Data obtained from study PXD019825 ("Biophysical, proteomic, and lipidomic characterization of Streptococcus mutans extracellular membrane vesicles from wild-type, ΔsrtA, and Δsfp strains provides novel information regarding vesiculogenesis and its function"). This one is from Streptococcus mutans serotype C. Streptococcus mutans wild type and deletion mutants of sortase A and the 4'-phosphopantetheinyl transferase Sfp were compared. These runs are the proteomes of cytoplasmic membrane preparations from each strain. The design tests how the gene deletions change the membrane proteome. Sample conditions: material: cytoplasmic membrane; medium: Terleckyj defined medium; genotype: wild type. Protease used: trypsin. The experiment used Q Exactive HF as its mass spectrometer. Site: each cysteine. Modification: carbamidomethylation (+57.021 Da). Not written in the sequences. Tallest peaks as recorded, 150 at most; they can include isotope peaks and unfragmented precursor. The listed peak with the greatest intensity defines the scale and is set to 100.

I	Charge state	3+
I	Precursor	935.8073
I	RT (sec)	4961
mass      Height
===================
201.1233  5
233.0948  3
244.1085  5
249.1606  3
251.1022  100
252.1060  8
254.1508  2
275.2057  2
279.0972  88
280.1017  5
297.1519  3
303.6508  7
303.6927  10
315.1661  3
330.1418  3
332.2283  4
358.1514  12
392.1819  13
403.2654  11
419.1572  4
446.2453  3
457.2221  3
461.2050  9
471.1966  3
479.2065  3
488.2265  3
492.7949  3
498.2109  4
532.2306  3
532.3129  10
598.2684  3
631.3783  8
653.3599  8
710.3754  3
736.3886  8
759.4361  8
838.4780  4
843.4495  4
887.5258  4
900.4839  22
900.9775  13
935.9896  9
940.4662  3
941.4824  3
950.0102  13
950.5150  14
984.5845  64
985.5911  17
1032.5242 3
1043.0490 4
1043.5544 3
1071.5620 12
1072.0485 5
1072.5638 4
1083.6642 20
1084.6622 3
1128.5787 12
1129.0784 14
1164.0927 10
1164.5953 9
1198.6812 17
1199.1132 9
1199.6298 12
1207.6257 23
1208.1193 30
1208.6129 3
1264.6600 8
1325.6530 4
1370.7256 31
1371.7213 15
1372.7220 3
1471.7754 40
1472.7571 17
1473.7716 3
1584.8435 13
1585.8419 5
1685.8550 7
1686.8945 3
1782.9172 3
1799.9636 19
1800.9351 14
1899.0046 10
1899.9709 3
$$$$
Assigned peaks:
m/z 275.21: y2 +KK
m/z 332.23: y3 +G
m/z 403.27: y4 +A
m/z 532.31: y5 +E
m/z 631.38: y6 +V
m/z 759.44: y7 +Q
m/z 887.53: y8 +K
m/z 984.58: y9 +P
m/z 492.79: y9^2
m/z 1083.66: y10 +V
m/z 1198.68: y11 +D
m/z 1370.73: y13 +GD
m/z 1471.78: y14 +T
m/z 736.39: y14^2
m/z 1584.84: y15 +L
m/z 843.45: y16^2 +T
m/z 1799.96: y17 +N
m/z 900.48: y17^2
m/z 1899.00: y18 +V
m/z 950.01: y18^2
m/z 1043.05: y19^2 +W
m/z 1071.56: y20^2 +G
m/z 1128.58: y21^2 +N
m/z 1164.09: y22^2 +A
m/z 1207.63: y23^2 +S
m/z 279.10: b2 +DY
m/z 392.18: b3 +I
m/z 479.21: b4 +S
m/z 1782.92: y17-NH3
m/z 941.48: y18-NH3^2
m/z 1199.11: y23-NH3^2
m/z 461.21: b4-H2O
m/z 532.23: b5-H2O
m/z 251.10: a2
m/z 201.12: IS internal
m/z 244.11: GW internal
m/z 315.17: VNT internal
m/z 330.14: SANG internal
m/z 358.15: NGW internal
m/z 457.22: NGWV internal
m/z 653.36: PKQVEA internal
m/z 252.11: a2+i
m/z 280.10: b2+i
m/z 900.98: y17^2+i
m/z 950.52: y18^2+i
m/z 985.59: y9+i
m/z 1043.55: y19^2+i
m/z 1084.66: y10+i
m/z 1129.08: y21^2+i
m/z 1164.60: y22^2+i
m/z 1208.12: y23^2+i
m/z 1208.61: y23^2+2i
m/z 1371.72: y13+i
m/z 1372.72: y13+2i
m/z 1585.84: y15+i
Interpretation: DYISANGWVNTLTGDDVPKQVEAGKK, 99%
Modifications: none; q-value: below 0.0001; From protein: D-3-phosphoglycerate dehydrogenase (IGS65_000500, A0AAX1K2S6); Location: 102-127; Stretches of unproven order: D1-Y2, G14-D15